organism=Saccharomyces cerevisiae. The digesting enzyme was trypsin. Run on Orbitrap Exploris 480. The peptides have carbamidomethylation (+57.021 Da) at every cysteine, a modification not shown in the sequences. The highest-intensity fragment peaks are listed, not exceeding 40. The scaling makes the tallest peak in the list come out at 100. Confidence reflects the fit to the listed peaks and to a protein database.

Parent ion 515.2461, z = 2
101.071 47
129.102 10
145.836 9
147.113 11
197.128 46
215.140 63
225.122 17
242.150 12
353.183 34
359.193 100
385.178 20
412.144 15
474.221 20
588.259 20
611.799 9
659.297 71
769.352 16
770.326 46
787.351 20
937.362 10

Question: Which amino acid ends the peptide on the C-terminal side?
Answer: Lysine, i.e. K.

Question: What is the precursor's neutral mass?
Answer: By the relation M = (m/z − 1.00728) × 2, M is 1028.478 Da.

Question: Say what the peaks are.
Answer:
* 101.07 = Q immonium
* 129.10 = y1-H2O
* 147.11 = y1
* 215.14 = a2
* 225.12 = b2-H2O
* 242.15 = internal LQ
* 353.18 = b3-H2O
* 359.19 = y3
* 385.18 = y7-H2O 2+
* 474.22 = y4
* 588.26 = y5
* 659.30 = y6
* 769.35 = y7-H2O
* 770.33 = y7-NH3
* 787.35 = y7

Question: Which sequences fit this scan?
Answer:
1) ELQANDPDK, 99%

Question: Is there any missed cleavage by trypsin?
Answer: No, none.

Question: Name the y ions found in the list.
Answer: y1, y3, y4, y5, y6 and y7.